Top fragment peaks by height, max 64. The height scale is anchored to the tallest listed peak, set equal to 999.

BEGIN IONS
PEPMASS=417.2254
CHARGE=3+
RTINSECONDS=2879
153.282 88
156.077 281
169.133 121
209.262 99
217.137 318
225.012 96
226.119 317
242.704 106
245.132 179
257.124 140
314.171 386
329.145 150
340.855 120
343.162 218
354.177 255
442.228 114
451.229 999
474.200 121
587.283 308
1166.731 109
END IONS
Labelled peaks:
156.077	y1 +H
257.124	y2 +T
354.177	y3 +P
451.229	y4 +P
226.119	y4(2+)
245.132	b2 +IM
587.283	b5 +IND
217.137	a2
329.145	internal NDV
343.162	internal IND
442.228	internal INDV
474.200	internal MIND
Possible sequences:
  IMINDVLPPTH, very strong, 99%
Explained intensity: 75% | Order not shown by the fragments: I1-M2, I3-D5, V6-L7

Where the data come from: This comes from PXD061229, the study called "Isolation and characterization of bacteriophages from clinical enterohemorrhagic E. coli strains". Sample conditions: organism: Escherichia phage; strain: phi296; material: CsCl-purified phage particles; shiga toxin gene: absent. Peptides were produced with trypsin as the protease. Spectra were recorded on Orbitrap Fusion Lumos using HCD fragmentation.